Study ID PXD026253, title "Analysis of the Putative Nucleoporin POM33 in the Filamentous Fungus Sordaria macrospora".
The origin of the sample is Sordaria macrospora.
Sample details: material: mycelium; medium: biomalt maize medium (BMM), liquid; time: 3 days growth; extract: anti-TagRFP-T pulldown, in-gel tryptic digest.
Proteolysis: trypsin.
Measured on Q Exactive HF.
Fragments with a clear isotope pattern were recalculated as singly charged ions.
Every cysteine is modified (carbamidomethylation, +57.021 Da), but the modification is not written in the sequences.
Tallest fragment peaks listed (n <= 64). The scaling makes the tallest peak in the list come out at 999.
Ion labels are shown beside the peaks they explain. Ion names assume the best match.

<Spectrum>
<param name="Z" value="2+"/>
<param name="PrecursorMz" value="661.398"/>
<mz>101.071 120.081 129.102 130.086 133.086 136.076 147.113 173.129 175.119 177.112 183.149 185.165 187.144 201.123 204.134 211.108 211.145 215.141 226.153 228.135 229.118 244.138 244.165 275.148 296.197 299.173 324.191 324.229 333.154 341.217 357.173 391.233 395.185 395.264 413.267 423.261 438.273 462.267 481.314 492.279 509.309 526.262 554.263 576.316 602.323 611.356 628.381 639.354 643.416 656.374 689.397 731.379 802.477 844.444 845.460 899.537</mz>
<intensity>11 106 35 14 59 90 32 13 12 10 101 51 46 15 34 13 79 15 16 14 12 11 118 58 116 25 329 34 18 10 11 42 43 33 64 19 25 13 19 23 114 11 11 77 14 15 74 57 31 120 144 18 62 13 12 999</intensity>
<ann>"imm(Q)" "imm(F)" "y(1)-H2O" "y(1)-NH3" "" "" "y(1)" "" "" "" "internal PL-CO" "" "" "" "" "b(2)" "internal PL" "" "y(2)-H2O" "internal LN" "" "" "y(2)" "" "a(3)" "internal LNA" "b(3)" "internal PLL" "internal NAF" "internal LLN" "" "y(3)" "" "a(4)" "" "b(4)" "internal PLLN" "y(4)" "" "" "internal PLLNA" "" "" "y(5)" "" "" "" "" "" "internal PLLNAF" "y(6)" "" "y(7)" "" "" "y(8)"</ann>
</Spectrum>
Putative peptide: [Gln->pyro-Glu]-QVIVPLLNAFPK
Match probability: 0.99
Runners-up: none in contention
Modifications: cyclisation to pyroglutamate on the N-terminus
Intensity explained: 76%
Bonds covered: 10 of 11
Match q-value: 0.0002
Protein: Importin N-terminal domain-containing protein (SMACR_03371, A0A8S8ZXC8)
Residues: 339-350
Measured neutral mass: 1320.781 Da
Stretches of unproven order: Q1-V2